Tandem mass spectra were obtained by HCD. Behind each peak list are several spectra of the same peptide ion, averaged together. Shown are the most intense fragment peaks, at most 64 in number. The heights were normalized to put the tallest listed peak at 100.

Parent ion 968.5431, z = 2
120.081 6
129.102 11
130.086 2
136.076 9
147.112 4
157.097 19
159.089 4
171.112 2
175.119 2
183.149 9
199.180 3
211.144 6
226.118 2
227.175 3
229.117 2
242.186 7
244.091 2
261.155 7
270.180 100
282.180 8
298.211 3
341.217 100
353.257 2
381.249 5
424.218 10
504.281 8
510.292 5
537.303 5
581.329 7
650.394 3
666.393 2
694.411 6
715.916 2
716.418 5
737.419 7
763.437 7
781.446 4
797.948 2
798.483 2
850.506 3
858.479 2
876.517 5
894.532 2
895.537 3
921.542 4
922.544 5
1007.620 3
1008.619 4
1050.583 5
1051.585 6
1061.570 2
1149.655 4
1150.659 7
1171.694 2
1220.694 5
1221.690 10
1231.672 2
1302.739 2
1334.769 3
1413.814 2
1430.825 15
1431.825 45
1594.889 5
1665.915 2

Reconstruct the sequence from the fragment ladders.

With m/z 968.5431 and charge 2+, the precursor has a neutral mass of 1935.072 Da.

The y series is read from the C-terminus and starts from water plus a proton (19.018):
y1 147.112: +128.094 = K
y2 261.155: +114.043 = N
y3 424.218: +163.063 = Y
y4 537.303: +113.085 = L/I
y5 650.394: +113.091 = L/I
y6 737.419: +87.025 = S
y7 850.506: +113.087 = L/I
y8 921.542: +71.036 = A
y9 1050.583: +129.041 = E
y10 1149.655: +99.072 = V
y11 1220.694: +71.039 = A
y13 1430.825: +210.131 = tentatively L/I + P, order unknown
Between the last y ion and the whole peptide (MH+): 505.25 = a gap (residues unknown)

From a start of one proton (1.007), the b ions read from the N-terminal end:
b2 227.175: +226.168 = possibly L/I + L/I
b3 298.211: +71.036 = A

Given the precursor mass, the b ion at 298.211 and the y ion at 1430.825 break bonds that are 208.05 apart: Y(+44.99)

These singly charged ions give only part of the sequence: [226.168 Da]AY[Nitro][210.131 Da]AVEALSLLYNK. Any L could be I.

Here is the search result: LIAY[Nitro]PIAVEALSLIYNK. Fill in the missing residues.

Gap 226.168 -> LI (226.168)
Gap 210.131 -> PI (210.137)
Calculated mass 1935.072 Da; observed 1935.072 Da.

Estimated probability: 0.99
Peaks accounted for: y1-H2O (129.102) | y1-NH3 (130.086) | Imm-Y (136.076) | y1 (147.112) | a2 (199.180) | b2 (227.175) | y2 (261.155) | b3 (298.211) | y3 (424.218) | y4 (537.303) | y5 (650.394) | y13 2+ (715.916) | y6 (737.419) | y7 (850.506) | y8 (921.542) | y8 iso1 (922.544) | y9 (1050.583) | y9 iso1 (1051.585) | y10 (1149.655) | y11 (1220.694) | y13-NH3 (1413.814) | y13 (1430.825)